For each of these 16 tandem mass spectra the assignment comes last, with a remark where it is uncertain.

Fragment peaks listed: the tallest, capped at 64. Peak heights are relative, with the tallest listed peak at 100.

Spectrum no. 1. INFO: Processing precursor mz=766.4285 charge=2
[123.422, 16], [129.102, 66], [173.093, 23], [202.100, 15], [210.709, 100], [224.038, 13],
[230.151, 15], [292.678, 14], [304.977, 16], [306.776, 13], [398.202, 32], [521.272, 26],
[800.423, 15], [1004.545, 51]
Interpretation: KTANIGDVIVC[+71.0371]TVK
Match probability: 0.60
Alternative assignments: none of these (prob. 0.40)
Fragment assignments: 521.27 is y4 | 1004.55 is y9 | 230.15 is b2 | 129.10 is y1-H2O | 398.20 is b4-NH3

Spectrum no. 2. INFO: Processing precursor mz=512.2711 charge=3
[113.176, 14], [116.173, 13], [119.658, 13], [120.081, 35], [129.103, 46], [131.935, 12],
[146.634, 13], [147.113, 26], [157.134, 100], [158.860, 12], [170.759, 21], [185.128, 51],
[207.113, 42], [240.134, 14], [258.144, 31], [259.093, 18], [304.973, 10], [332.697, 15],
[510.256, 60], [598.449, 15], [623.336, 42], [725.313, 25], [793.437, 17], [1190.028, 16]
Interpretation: ALEEIDAGLLSFEK
Match probability: 0.90
Modifications: none; Calculated monoisotopic mass: 1533.7926 Da
Fragment assignments: 147.11 is y1 | 510.26 is y4 | 623.34 is y5 | 793.44 is y7 | 185.13 is b2 | 129.10 is y1-H2O | 258.14 is y2-H2O | 157.13 is a2 | 259.09 is int. EE | 120.08 is imm(F)

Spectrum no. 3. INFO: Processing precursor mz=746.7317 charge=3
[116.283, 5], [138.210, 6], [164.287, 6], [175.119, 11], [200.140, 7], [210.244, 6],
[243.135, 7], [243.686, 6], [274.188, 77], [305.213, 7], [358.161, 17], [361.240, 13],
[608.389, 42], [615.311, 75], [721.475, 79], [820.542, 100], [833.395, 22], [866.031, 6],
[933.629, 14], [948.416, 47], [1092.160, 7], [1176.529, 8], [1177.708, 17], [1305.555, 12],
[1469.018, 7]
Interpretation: RLAPAVLVIEDIDSMPEDVR
Match probability: 0.99
Modifications: none; Calculated monoisotopic mass: 2237.1726 Da
Fragment assignments: 175.12 is y1 | 274.19 is y2 | 615.31 is y5 | 833.40 is y7 | 948.42 is y8 | 1176.53 is y10 | 1305.56 is y11 | 608.39 is b6 | 721.48 is b7 | 361.24 is b7²⁺ | 820.54 is b8 | 933.63 is b9 | 1177.71 is b11 | 243.14 is int. IE | 358.16 is int. IED

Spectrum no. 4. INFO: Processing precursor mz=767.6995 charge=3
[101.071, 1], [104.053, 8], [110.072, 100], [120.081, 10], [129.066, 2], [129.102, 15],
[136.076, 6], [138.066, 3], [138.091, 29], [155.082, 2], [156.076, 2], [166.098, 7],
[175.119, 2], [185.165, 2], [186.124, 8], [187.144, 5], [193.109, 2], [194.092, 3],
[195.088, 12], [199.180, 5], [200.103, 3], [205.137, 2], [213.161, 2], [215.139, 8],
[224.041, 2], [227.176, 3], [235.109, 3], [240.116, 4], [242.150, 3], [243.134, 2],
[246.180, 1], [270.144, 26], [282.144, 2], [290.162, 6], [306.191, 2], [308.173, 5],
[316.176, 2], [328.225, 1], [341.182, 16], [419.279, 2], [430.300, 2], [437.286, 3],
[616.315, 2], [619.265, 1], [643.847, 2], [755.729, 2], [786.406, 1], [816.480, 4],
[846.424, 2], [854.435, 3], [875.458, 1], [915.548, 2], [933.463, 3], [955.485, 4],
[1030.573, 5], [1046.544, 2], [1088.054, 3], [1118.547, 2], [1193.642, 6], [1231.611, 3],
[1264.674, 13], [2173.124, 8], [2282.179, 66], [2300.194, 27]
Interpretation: GAYDMNGQPGLELTSYQSLTR
Match probability: 0.60
Alternative assignments: none of these (prob. 0.40)
Fragment assignments: 175.12 is y1 | 854.44 is y7 | 955.49 is y8 | 129.07 is b2 | 186.12 is y3-H2O²⁺ | 101.07 is a2 | 104.05 is imm(M) | 136.08 is imm(Y)

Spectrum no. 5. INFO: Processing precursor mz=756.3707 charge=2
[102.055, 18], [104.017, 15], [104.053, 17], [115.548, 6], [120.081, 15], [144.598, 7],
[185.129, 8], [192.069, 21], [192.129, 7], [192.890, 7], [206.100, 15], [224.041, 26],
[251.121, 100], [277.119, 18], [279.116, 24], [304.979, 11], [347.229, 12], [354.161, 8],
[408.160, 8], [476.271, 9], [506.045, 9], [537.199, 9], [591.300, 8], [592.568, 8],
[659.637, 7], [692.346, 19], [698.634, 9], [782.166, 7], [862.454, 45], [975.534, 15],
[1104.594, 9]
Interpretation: MFEQLGITDESLK as its M+1 isotope
Match probability: 0.90
Modifications: none; Calculated monoisotopic mass: 1509.7385 Da
Fragment assignments: 347.23 is y3 | 476.27 is y4 | 591.30 is y5 | 692.35 is y6 | 862.45 is y8 | 975.53 is y9 | 279.12 is b2 | 408.16 is b3 | 251.12 is a2 | 277.12 is int. FE | 102.06 is imm(E) | 104.05 is imm(M) | 120.08 is imm(F)

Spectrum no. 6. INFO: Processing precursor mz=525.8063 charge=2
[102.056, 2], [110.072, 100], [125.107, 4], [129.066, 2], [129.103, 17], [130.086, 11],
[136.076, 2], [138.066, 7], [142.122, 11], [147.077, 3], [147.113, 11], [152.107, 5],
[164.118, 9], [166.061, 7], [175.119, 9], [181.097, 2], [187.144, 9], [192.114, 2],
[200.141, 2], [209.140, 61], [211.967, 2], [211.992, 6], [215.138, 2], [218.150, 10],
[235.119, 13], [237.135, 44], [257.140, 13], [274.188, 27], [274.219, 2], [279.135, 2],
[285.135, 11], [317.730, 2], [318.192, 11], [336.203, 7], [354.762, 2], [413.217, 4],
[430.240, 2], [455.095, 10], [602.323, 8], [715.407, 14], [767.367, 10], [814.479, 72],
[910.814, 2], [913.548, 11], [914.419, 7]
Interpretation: HVVITAGPTR
Match probability: 0.99
Modifications: none; Calculated monoisotopic mass: 1049.5982 Da
Fragment assignments: 175.12 is y1 | 430.24 is y4 | 602.32 is y6 | 715.41 is y7 | 814.48 is y8 | 913.55 is y9 | 237.14 is b2 | 336.20 is b3 | 413.22 is y4-NH3 | 318.19 is b3-H2O | 209.14 is a2 | 129.07 is int. AG | 187.14 is int. IT-CO | 215.14 is int. IT | 110.07 is imm(H)

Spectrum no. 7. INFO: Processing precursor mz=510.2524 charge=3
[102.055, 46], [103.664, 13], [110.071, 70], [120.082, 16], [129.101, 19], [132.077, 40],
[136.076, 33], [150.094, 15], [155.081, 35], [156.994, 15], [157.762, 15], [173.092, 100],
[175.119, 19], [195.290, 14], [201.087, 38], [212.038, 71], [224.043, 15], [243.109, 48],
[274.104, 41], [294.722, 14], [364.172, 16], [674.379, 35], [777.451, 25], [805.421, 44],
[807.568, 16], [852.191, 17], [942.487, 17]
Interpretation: AESEGLHMSDILAR
Match probability: 0.90
Modifications: none; Calculated monoisotopic mass: 1527.7351 Da
Fragment assignments: 175.12 is y1 | 674.38 is y6 | 805.42 is y7 | 942.49 is y8 | 201.09 is b2 | 173.09 is a2 | 274.10 is int. SEG | 102.06 is imm(E) | 110.07 is imm(H)

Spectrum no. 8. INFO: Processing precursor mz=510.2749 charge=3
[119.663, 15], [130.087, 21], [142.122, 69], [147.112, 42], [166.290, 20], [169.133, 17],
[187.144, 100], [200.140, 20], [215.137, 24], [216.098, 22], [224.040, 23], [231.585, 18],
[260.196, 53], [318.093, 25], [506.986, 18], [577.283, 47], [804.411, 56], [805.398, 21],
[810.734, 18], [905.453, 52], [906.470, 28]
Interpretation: TGGNEWNVQIGILK
Match probability: 0.90
Modifications: none; Calculated monoisotopic mass: 1527.8045 Da
Fragment assignments: 147.11 is y1 | 260.20 is y2 | 187.14 is y3²⁺ | 216.10 is b3 | 130.09 is y1-NH3

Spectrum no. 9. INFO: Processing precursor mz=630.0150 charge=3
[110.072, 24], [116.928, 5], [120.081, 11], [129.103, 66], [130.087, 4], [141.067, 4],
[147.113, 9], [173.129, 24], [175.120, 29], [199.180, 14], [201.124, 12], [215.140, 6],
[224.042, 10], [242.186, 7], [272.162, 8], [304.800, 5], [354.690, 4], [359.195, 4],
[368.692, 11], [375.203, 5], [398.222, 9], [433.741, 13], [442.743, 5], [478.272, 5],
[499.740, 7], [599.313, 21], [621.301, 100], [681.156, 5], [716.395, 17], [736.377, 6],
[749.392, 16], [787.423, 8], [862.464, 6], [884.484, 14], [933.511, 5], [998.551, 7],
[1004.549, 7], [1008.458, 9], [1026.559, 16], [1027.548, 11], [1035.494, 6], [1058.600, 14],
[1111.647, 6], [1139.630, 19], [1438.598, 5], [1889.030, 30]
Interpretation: RLLEAETAAALKPYADR
Match probability: 0.90
Modifications: none; Calculated monoisotopic mass: 1887.0214 Da
Fragment assignments: 175.12 is y1 | 621.30 is y5 | 749.39 is y6 | 375.20 is y6²⁺ | 862.46 is y7 | 933.51 is y8 | 1004.55 is y9 | 884.48 is b8 | 442.74 is b8²⁺ | 478.27 is b9²⁺ | 1026.56 is b10 | 1139.63 is b11 | 398.22 is b7-H2O²⁺ | 433.74 is b8-H2O²⁺ | 1111.65 is a11

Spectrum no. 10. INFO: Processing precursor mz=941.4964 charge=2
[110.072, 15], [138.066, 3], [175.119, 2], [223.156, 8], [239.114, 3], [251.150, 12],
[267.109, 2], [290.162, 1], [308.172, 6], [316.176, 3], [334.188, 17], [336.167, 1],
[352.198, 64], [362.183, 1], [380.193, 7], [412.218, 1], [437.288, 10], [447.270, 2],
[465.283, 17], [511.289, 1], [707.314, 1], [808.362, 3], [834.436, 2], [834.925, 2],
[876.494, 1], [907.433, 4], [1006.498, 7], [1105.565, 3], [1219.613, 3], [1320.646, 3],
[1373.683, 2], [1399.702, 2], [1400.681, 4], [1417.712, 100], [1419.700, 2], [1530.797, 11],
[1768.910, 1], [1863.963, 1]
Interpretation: ITHLPTNVVVTC[+71.0371]QTER
Match probability: 0.90
Fragment assignments: 175.12 is y1 | 707.31 is y5 | 808.36 is y6 | 907.43 is y7 | 1006.50 is y8 | 1105.57 is y9 | 1219.61 is y10 | 1320.65 is y11 | 1417.71 is y12 | 1530.80 is y13 | 834.44 is y14²⁺ | 1768.91 is y15 | 352.20 is b3 | 465.28 is b4 | 876.49 is b8 | 1399.70 is y12-H2O | 1400.68 is y12-NH3 | 334.19 is b3-H2O | 447.27 is b4-H2O | 437.29 is a4 | 223.16 is int. HL-CO | 239.11 is int. TH | 251.15 is int. HL | 412.22 is int. PTNV | 511.29 is int. PTNVV | 110.07 is imm(H)

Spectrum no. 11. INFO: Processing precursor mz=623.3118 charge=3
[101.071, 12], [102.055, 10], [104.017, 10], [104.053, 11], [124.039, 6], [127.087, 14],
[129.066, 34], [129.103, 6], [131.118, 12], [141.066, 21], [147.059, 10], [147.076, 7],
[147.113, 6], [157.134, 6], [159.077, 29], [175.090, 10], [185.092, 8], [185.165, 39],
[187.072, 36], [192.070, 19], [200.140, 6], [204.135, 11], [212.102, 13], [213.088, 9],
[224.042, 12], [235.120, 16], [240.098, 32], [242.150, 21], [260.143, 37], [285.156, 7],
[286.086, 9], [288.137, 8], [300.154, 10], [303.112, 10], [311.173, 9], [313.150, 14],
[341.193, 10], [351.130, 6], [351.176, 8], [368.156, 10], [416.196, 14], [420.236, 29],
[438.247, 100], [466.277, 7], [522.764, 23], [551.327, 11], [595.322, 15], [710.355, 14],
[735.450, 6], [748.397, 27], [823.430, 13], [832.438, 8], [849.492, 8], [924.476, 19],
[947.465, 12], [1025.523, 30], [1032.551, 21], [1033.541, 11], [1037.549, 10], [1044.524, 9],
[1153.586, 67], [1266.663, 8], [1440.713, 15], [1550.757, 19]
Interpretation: GELQC[+71.0371]IGATTLDEYRK
Match probability: 0.90
Fragment assignments: 147.11 is y1 | 466.28 is y3 | 595.32 is y4 | 710.36 is y5 | 823.43 is y6 | 924.48 is y7 | 1025.52 is y8 | 1153.59 is y10 | 1266.66 is y11 | 1440.71 is y12 | 187.07 is b2 | 300.15 is b3 | 129.10 is y1-H2O | 1550.76 is y13-H2O | 832.44 is y14-H2O²⁺ | 159.08 is a2 | 242.15 is int. IGA | 416.20 is int. LQC[+71.0371] | 101.07 is imm(Q) | 102.06 is imm(E)

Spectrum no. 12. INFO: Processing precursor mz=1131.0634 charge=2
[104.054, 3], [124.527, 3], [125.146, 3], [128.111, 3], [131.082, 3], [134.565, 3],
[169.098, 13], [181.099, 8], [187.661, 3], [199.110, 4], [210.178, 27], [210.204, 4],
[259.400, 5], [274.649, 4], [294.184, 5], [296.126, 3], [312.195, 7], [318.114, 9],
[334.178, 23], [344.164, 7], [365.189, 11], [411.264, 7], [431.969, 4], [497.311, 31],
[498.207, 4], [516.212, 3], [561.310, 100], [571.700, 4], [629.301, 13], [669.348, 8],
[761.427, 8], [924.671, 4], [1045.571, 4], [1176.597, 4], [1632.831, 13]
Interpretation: MADPTIVEEVMNAVSIPVM(+15.99)AK
Match probability: 0.90
Modifications: oxidation on M19; Calculated monoisotopic mass: 2260.1153 Da
Fragment assignments: 365.19 is y3 | 561.31 is y5 | 761.43 is y7 | 1045.57 is y10 | 1176.60 is y11 | 1632.83 is y15 | 318.11 is b3 | 516.21 is b5 | 629.30 is b6 | 497.31 is y5-CH4SO | 498.21 is b5-H2O | 181.10 is int. PT-H2O | 199.11 is int. PT | 294.18 is int. PTI-H2O | 312.20 is int. PTI | 344.16 is int. PVM(+15.99) | 411.26 is int. PTIV | 669.35 is int. PTIVEE | 104.05 is imm(M)

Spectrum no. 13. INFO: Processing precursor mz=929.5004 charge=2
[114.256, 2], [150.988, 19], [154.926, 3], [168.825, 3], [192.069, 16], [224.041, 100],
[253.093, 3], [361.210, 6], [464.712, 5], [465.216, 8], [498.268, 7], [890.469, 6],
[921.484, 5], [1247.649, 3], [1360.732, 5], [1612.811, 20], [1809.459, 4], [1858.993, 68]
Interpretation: DTSLRVPHGGGGIIHDVK
Match probability: 0.60
Alternative assignments: none of these (prob. 0.40)
Fragment assignments: 361.21 is y3 | 498.27 is y4 | 1247.65 is b13 | 1360.73 is b14 | 1612.81 is b16

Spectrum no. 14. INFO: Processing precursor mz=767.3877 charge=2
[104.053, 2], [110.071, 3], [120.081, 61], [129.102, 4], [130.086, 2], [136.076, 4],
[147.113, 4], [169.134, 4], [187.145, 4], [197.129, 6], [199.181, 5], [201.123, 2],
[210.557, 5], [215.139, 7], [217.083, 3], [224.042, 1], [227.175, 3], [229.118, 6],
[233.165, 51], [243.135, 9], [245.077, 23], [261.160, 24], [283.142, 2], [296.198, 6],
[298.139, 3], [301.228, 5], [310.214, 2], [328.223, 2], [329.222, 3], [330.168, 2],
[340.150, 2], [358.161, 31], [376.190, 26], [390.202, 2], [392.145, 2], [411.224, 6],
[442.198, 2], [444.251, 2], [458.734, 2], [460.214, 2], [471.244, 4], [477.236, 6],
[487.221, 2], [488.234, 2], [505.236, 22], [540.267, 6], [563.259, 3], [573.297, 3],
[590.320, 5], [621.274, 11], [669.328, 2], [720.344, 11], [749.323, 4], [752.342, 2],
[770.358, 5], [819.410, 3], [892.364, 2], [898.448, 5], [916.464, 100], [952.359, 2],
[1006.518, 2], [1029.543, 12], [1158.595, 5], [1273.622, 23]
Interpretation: FLDELPVVDETEK
Match probability: 0.99
Modifications: none; Calculated monoisotopic mass: 1532.7610 Da
Fragment assignments: 147.11 is y1 | 621.27 is y5 | 720.34 is y6 | 819.41 is y7 | 916.46 is y8 | 458.73 is y8²⁺ | 1029.54 is y9 | 1158.60 is y10 | 1273.62 is y11 | 261.16 is b2 | 376.19 is b3 | 505.24 is b4 | 129.10 is y1-H2O | 130.09 is y1-NH3 | 488.23 is y4-H2O | 898.45 is y8-H2O | 487.22 is b4-H2O | 233.17 is a2 | 477.24 is a4 | 169.13 is int. PV-CO | 197.13 is int. PV | 201.12 is int. LD-CO | 215.14 is int. EL-CO | 217.08 is int. DE-CO | 229.12 is int. LD | 243.14 is int. EL | 245.08 is int. DE | 296.20 is int. PVV | 310.21 is int. LPV | 340.15 is int. LDE-H2O | 358.16 is int. LDE | 411.22 is int. PVVD | 471.24 is int. LDEL | 540.27 is int. PVVDE | 120.08 is imm(F)

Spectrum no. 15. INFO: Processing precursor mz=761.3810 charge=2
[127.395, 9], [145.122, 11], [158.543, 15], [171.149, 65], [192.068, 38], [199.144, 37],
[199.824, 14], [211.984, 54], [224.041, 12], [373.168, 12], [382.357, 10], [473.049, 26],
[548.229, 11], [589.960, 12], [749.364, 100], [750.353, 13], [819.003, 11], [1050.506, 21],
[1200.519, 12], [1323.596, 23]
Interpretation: VVSGESTIPEYGQR
Match probability: 0.60
Alternative assignments: none of these (prob. 0.40)
Fragment assignments: 749.36 is y6 | 1050.51 is y9 | 1323.60 is y12 | 199.14 is b2 | 171.15 is a2

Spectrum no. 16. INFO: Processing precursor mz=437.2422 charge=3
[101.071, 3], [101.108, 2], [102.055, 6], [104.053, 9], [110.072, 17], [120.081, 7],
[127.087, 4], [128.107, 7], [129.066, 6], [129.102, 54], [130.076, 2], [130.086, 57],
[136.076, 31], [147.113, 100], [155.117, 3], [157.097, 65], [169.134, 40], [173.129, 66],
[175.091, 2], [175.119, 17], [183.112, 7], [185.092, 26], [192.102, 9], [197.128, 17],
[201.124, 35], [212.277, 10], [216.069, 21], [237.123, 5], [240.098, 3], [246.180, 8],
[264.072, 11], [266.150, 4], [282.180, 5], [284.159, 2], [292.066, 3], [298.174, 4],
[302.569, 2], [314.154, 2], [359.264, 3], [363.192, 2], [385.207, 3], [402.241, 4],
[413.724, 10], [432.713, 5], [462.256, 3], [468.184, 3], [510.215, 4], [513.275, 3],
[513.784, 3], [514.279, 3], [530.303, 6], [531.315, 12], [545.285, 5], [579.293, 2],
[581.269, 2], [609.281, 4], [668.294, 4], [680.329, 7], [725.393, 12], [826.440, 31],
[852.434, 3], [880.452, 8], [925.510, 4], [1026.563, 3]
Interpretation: SPVTVTGHGDIVK
Match probability: 0.99
Modifications: none; Calculated monoisotopic mass: 1308.7038 Da
Fragment assignments: 147.11 is y1 | 246.18 is y2 | 359.26 is y3 | 531.32 is y5 | 725.39 is y7 | 826.44 is y8 | 413.72 is y8²⁺ | 925.51 is y9 | 1026.56 is y10 | 513.78 is y10²⁺ | 185.09 is b2 | 284.16 is b3 | 385.21 is b4 | 129.10 is y1-H2O | 130.09 is y1-NH3 | 514.28 is y5-NH3 | 266.15 is b3-H2O | 157.10 is a2 | 169.13 is int. PV-CO | 173.13 is int. VT-CO | 183.11 is int. VT-H2O | 197.13 is int. PV | 201.12 is int. VT | 298.17 is int. PVT | 101.11 is imm(K) | 110.07 is imm(H)

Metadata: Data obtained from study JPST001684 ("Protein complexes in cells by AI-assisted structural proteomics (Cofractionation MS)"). Biological source: Bacillus subtilis subsp. subtilis str. 168. The peptides come from proteins digested with trypsin. Spectra from Q Exactive.